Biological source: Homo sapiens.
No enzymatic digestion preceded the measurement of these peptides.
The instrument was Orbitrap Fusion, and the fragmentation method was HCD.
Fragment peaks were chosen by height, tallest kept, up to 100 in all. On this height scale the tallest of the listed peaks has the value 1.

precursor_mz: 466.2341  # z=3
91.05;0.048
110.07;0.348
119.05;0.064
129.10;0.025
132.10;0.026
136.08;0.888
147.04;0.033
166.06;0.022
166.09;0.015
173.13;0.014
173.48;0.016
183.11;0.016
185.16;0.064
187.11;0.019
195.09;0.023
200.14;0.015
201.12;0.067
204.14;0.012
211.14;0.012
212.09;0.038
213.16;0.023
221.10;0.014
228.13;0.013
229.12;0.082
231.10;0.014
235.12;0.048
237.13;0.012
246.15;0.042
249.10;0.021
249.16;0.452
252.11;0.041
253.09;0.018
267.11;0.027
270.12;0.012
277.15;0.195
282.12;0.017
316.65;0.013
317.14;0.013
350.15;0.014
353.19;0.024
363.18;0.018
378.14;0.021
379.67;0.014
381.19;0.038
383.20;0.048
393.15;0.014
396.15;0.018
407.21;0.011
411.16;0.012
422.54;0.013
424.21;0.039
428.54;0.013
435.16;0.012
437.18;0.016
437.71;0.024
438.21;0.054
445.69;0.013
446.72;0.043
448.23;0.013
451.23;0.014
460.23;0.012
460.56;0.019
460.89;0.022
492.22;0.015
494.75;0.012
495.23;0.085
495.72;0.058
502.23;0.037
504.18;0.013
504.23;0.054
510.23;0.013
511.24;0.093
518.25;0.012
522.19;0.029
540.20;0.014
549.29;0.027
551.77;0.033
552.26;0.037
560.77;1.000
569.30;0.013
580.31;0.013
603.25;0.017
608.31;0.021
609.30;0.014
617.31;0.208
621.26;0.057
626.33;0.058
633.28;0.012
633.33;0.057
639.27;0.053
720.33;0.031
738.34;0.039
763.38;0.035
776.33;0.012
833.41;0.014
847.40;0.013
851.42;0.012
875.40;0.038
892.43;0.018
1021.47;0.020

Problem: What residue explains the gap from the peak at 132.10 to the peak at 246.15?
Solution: A difference of 114.05 is observed; it matches asparagine (N), residue mass 114.04.

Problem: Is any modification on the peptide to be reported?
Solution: Negative.

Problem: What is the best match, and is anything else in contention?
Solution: YLVEEHGSVHNL (0.99)

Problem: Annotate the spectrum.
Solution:
110.07 → imm(H)
132.10 → y1
136.08 → imm(Y)
185.16 → internal-LV-28
187.11 → internal-SV
195.09 → internal-HG
213.16 → internal-LV
228.13 → y2-18
229.12 → y2-17
237.13 → internal-VH
246.15 → y2
249.10 → internal-EH-18
249.16 → a2
252.11 → internal-HN
267.11 → internal-EH
277.15 → b2
282.12 → internal-HGS
378.14 → internal-EEH-18
381.19 → internal-HGSV
383.20 → y3
396.15 → internal-EEH
411.16 → internal-EHGS
437.71 → y8-18^2
438.21 → y8-17^2
446.72 → y8^2
460.23 → prec-18^3
460.56 → prec-17^3
460.89 → prec-17^3 isotope
502.23 → y9-18^2
511.24 → y9^2
551.77 → y10-18^2
552.26 → y10-17^2
560.77 → y10^2
569.30 → y5
609.30 → y6-17
617.31 → y11^2
626.33 → y6
763.38 → y7
875.40 → y8-17
892.43 → y8
1021.47 → y9

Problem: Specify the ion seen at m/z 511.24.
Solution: Identity of m/z 511.24: y9^2 - the last 9 residues (EEHGSVHNL), charge 2+.